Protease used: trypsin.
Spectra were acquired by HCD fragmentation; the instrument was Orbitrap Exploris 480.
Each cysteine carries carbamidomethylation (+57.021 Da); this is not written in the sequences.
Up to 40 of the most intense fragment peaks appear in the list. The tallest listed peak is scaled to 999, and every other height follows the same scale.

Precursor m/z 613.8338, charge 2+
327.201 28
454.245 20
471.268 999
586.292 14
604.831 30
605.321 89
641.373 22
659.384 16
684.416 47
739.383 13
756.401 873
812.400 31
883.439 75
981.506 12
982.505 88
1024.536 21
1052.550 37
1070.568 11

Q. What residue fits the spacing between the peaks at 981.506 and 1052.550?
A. Delta = 71.044; match: alanine (A) (residue mass 71.037).

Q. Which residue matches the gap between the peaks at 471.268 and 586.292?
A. The gap equals 115.024 and corresponds to aspartate (D), which has a residue mass of 115.027.

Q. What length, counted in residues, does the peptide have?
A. The peptide is 11 residues long.

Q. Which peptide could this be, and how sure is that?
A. NIVASRDPQAR (99%)

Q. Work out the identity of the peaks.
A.
471.27	y4
586.29	y5
327.20	b3
641.37	b6
756.40	b7
981.51	b9
1052.55	b10
454.25	y4-NH3
812.40	y7-NH3
883.44	y8-NH3
982.51	y9-NH3
739.38	b7-NH3
604.83	parent-H2O++
605.32	parent-NH3++

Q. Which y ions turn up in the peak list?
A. y4 and y5.

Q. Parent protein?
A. Sigma 54 modulation protein (MXAN_0457, Q1DF46), residues 68 to 78.

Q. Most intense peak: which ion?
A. The ion y4 gives the peak at m/z 471.268; it corresponds to the last 4 residues (PQAR), charge 1+.